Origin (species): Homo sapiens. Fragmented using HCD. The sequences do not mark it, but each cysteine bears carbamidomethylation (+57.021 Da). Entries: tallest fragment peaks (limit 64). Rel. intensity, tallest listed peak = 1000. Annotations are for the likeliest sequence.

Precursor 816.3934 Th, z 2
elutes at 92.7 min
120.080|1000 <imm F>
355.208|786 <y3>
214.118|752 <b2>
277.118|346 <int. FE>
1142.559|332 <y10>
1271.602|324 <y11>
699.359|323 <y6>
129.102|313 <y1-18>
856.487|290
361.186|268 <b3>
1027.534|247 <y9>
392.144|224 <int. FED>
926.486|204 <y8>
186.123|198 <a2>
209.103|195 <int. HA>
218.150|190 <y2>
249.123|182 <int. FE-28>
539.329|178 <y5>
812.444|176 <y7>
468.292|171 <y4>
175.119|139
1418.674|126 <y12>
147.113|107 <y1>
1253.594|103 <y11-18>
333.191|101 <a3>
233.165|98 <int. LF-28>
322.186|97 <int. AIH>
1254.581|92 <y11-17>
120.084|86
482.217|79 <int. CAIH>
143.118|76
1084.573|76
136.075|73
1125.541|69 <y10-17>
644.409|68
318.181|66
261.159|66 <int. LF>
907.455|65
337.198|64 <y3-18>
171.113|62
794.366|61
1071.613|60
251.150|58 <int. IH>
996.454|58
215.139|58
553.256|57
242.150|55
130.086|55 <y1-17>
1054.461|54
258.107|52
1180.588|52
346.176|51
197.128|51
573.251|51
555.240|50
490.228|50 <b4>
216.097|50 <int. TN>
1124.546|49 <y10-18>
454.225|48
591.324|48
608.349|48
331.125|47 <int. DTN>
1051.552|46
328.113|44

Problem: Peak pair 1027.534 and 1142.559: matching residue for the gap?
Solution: With a residue mass of 115.027, aspartate (D) matches the gap of 115.025.

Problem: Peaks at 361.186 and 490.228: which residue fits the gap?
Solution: The separation is 129.042, consistent with glutamate (E) at residue mass 129.043.

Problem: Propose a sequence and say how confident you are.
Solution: [Carbamyl]-GLFEDTNLCAIHAK
Probability correct: 0.99